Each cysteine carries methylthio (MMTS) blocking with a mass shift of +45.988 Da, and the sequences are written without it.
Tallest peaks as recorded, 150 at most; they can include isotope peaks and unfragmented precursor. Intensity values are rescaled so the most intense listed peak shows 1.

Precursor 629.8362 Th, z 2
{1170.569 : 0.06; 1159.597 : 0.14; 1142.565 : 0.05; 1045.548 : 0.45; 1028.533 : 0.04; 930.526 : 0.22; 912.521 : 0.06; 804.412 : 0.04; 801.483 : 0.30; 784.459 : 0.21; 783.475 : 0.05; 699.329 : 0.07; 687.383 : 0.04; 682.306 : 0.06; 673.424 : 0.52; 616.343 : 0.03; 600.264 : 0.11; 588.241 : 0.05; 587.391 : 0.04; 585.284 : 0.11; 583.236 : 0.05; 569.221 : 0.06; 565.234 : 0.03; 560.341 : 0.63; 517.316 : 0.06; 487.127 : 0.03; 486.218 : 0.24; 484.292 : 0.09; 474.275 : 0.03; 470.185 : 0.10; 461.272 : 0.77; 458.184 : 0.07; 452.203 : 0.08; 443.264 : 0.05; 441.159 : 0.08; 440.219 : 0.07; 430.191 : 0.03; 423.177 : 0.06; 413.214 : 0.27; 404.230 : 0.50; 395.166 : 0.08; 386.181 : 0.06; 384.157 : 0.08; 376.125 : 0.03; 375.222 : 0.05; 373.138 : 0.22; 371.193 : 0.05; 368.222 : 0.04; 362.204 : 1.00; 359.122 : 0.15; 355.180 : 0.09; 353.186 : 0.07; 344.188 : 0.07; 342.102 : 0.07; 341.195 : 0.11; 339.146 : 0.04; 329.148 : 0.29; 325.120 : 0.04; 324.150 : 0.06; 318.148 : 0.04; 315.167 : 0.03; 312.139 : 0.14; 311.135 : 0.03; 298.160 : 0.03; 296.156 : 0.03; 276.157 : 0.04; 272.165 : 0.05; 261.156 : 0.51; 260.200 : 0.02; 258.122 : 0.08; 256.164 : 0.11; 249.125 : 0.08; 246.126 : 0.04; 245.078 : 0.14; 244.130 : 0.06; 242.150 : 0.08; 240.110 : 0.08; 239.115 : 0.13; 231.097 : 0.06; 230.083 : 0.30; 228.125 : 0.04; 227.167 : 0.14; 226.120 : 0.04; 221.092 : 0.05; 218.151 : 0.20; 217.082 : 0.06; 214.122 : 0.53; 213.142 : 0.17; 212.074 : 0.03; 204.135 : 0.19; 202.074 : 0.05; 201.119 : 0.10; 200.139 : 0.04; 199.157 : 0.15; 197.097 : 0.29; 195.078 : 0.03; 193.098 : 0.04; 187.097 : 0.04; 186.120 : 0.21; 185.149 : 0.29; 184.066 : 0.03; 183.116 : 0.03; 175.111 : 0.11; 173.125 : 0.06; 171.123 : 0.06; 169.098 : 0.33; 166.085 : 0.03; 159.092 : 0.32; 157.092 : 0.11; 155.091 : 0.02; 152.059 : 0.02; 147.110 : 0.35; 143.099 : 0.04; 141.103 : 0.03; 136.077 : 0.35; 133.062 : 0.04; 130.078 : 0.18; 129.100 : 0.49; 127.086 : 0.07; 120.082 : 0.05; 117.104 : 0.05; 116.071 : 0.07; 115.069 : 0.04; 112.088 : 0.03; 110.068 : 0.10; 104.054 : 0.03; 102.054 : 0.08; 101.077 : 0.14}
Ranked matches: {"VNDEQLVVTGGK": "secure"}
Modified residues: none
Chemical formula: C53H91N15O20
Calculated mass: 1257.6565 Da
Precursor error: +1.1 ppm
Matched intensity: 45%
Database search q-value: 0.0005
Neutral mass: 1257.658 Da
Order not shown by the fragments: G11-K12
What each peak is: 102.054 E immonium, 204.135 y2, 214.122 b2, 217.082 internal-DE-CO, 242.150 internal-QL, 244.130 y3-NH3, 245.078 internal-DE, 261.156 y3, 311.135 b3-H2O, 315.167 internal-VTGG, 329.148 b3, 359.122 internal-NDE, 362.204 y4, 371.193 internal-EQL, 373.138 internal-DEQ, 430.191 a4, 441.159 b4-NH3, 443.264 y5-H2O, 458.184 b4, 461.272 y5, 486.218 internal-DEQL, 560.341 y6, 569.221 b5-NH3, 673.424 y7, 682.306 b6-NH3, 699.329 b6, 783.475 y8-H2O, 784.459 y8-NH3, 801.483 y8, 912.521 y9-H2O, 930.526 y9, 1028.533 y10-NH3, 1045.548 y10, 1142.565 y11-NH3, 1159.597 y11

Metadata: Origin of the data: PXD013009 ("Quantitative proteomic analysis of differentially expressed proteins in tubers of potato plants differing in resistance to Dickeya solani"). Sample source (organism): Solanum tuberosum. The study compares tuber proteomes of potato cultivars and diploid Solanum hybrid clones that are highly resistant or susceptible to the soft-rot bacterium Dickeya solani. Tubers were wounded and inoculated with bacteria, mock-inoculated with water, or left intact, and sampled 8 hours later for label-free proteomics. Experimental condition: material: tuber tissue. Digestion protease: trypsin. Instrument used: Q Exactive.